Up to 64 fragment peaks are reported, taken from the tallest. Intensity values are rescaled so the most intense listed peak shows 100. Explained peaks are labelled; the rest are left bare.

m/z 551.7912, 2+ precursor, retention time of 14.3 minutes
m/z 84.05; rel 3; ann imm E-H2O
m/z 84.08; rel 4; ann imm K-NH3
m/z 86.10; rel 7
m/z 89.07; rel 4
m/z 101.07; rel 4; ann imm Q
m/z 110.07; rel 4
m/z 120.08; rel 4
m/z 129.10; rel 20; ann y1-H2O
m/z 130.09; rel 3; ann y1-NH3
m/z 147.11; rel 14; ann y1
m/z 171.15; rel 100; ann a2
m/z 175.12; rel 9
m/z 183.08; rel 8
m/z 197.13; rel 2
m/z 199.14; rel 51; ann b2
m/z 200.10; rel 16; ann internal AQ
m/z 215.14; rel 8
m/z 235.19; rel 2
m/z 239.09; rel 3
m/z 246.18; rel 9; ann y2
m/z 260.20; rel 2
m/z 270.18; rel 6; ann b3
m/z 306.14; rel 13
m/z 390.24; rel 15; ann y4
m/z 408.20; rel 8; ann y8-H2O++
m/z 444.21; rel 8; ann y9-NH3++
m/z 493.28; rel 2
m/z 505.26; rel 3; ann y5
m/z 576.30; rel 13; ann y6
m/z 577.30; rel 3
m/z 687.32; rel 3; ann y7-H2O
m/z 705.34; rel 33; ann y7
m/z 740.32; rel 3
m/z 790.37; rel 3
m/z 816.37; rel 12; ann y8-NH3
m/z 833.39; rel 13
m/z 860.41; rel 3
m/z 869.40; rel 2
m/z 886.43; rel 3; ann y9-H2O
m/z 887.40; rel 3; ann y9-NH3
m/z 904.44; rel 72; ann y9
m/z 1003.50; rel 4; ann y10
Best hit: VVAQEADGSVK
Assignment confidence: 99%
Next best: none close
Chemical formula: C46H79N13O18 | Error: +1.1 ppm | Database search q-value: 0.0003 | Residues the ladder does not order: G8-S9

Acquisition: Digestion protease: trypsin. Instrument = Q Exactive HF.